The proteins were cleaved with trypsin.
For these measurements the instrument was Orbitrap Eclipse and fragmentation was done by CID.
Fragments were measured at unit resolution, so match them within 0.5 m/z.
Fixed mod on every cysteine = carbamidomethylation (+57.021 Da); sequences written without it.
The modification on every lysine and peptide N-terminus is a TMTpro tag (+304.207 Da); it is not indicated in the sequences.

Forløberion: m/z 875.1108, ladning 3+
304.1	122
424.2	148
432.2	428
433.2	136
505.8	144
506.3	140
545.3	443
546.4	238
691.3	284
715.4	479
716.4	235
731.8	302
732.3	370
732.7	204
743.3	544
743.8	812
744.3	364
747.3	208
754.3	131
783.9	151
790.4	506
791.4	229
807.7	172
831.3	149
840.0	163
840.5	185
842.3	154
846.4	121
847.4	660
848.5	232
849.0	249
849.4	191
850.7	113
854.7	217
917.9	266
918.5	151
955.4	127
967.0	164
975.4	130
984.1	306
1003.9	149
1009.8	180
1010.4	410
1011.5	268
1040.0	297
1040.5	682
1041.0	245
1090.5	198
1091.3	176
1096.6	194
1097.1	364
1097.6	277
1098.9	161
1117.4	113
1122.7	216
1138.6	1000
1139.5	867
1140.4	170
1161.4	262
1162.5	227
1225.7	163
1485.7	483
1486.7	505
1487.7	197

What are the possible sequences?
* MPSAVGYQPNLADEMGLLQER [99%]

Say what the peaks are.
304.1 (y2) | 432.2 (y3) | 545.3 (y4) | 715.4 (y6) | 846.4 (y7) | 975.4 (y8) | 1090.5 (y9) | 1161.4 (y10) | 1485.7 (y13) | 743.8 (y13^2) | 807.7 (y14^2) | 917.9 (y16^2) | 967.0 (y17^2) | 691.3 (b4) | 790.4 (b5) | 847.4 (b6) | 1010.4 (b7) | 1138.6 (b8) | 732.3 (b11^2) | 955.4 (b15^2) | 1040.5 (b17^2) | 1096.6 (b18^2) | 424.2 (b6^2 or y7^2) | 433.2 (y3 isotope) | 716.4 (y6 isotope) | 791.4 (b5 isotope) | 848.5 (b6 isotope) | 1011.5 (b7 isotope) | 1139.5 (b8 isotope) | 1162.5 (y10 isotope) | 1486.7 (y13 isotope)

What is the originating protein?
ATP synthase subunit beta (atpD, A0ABY3WJ22), residues 279 to 299.

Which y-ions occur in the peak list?
y2, y3, y4, y6, y7, y8, y9, y10, y13, y14, y16 and y17.